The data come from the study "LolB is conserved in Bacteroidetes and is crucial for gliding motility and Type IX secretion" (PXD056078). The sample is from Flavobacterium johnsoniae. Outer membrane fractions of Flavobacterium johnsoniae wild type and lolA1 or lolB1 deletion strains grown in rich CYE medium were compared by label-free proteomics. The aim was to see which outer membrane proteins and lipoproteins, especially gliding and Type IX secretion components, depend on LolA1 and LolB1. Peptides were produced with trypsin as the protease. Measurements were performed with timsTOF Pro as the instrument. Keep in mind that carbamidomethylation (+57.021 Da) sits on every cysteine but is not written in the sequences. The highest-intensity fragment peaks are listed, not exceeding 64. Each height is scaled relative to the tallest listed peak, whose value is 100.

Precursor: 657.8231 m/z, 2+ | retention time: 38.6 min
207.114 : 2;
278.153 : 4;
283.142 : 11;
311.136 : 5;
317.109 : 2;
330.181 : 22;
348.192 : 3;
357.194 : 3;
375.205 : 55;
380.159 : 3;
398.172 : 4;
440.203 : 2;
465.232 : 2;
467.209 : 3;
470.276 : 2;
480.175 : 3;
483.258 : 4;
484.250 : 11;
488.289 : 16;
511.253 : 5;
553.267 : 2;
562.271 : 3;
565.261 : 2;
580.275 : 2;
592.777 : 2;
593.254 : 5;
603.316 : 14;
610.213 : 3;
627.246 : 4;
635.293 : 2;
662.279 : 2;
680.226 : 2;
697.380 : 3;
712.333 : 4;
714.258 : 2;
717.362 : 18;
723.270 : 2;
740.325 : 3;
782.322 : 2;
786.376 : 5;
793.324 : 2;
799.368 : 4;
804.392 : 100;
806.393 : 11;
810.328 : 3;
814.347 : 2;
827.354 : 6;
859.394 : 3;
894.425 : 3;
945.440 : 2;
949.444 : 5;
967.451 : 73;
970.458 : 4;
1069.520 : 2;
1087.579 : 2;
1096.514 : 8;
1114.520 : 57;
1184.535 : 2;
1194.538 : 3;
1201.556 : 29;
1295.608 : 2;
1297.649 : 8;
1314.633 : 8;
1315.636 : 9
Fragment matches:
278.153,y2+
375.205,y3+
488.289,y4+
603.316,y5+
717.362,y6+
804.392,y7+
967.451,y8+
1114.520,y9+
1201.556,y10+
348.192,b3+
511.253,b4+
712.333,b6+
827.354,b7+
357.194,y3-H2O+
470.276,y4-H2O+
786.376,y7-H2O+
949.444,y8-H2O+
1096.514,y9-H2O+
1184.535,y10-NH3+
330.181,b3-H2O+
580.275,b5-H2O+
810.328,b7-NH3+
483.258,a4+
1314.633,parent+
283.142,FY-CO internal
311.136,FY internal
317.109,SND internal
380.159,SFY-H2O internal
398.172,SFY internal
480.175,YSND internal
1315.636,parent+ M+1
First choice: LSFYSNDLPMK (99%)
PTMs: none; Calculated mass: 1313.6326 Da; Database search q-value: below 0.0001; Neutral mass: 1313.632 Da